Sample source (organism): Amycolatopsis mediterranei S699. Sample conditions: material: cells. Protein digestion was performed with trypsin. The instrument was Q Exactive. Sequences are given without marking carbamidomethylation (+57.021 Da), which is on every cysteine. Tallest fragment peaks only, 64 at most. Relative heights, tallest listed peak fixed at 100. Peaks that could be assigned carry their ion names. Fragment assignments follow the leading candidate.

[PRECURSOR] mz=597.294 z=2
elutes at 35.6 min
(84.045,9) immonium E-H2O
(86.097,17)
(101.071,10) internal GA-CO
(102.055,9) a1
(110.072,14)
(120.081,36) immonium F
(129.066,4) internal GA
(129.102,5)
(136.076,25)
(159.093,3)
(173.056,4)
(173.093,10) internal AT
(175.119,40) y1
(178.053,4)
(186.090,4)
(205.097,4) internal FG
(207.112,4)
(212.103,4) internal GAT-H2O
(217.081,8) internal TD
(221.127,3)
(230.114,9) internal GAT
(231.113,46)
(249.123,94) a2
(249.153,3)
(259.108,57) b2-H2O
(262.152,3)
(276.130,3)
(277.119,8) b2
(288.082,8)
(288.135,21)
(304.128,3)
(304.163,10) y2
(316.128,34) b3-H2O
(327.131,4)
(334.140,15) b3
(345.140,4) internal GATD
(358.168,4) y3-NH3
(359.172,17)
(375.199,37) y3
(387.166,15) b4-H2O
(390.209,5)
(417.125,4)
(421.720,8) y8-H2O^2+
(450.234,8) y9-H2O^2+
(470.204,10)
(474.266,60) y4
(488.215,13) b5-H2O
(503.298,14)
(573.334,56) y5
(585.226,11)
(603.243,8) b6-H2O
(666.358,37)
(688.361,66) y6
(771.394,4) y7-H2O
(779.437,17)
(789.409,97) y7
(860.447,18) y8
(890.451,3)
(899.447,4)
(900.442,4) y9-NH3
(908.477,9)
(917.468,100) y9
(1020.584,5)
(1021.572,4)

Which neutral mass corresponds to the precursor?
1192.573 Da, where the mass equals 2 times (m/z − 1.00728).

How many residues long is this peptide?
Residues: 11.

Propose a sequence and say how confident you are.
EFGATDVVAER (confidence 99%)

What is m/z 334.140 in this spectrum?
Ion b3 is the peak at m/z 334.140: the first 3 residues (EFG), charge 1+.

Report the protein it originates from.
Threonine dehydrogenase and related Zn-dependent dehydrogenase (RAM_03980, A0A9R0NRG1), residues 210 to 220; number of other genes with the same peptide: 1.

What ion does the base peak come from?
m/z: 917.468 | Ion: y9 | Description: the last 9 residues (GATDVVAER), charge 1+